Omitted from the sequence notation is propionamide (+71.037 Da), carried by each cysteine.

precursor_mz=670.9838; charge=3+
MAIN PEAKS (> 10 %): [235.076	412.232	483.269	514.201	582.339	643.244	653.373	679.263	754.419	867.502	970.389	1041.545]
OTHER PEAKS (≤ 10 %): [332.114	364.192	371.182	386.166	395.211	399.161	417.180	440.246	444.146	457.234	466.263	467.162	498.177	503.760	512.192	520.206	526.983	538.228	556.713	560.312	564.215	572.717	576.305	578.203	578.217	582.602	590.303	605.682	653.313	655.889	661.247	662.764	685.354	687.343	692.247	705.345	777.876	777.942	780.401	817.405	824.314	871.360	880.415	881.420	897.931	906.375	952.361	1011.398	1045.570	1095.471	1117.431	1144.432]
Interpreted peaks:
412.232 → y4
483.269 → y5 +A
582.339 → y6 +V
653.373 → y7 +A
754.419 → y8 +T
867.502 → y9 +L
1041.545 → y10 +C
235.076 → b2 +SM(ox)
578.217 → b5 +IDD
679.263 → b6 +T
970.389 → b8 +YQ
1144.432 → b9 +C
395.211 → y4-NH3
576.305 → y11-H2O²⁺
880.415 → y16-NH3²⁺
661.247 → b6-H2O
824.314 → b7-H2O
952.361 → b8-H2O
Matches:
1. SM(ox)IDDTYQCLTAVAGT(-h2o)PR	probable, 85%
Formula: C84H135N23O30S2
Error: +5.4 ppm
Protein match: Neurochondrin (NCDN, Q9UBB6)
Species: Homo sapiens
Neutral mass: 2009.930 Da
Residues the ladder does not order: S1-M2, I3-D5, Y7-Q8, G15-R18

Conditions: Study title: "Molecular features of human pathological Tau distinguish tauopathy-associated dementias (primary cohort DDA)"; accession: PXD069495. Sampled organism(s): Homo sapiens. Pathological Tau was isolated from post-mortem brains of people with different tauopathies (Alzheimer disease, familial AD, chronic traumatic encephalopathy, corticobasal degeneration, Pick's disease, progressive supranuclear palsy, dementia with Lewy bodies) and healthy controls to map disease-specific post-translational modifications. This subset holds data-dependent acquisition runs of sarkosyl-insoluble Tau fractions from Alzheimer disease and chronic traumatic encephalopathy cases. Conditions of this sample: material: cerebral cortex; clinical group: chronic traumatic encephalopathy; extract: sarkosyl-insoluble fraction. The peptides result from digestion with trypsin. Spectra were acquired on timsTOF Pro.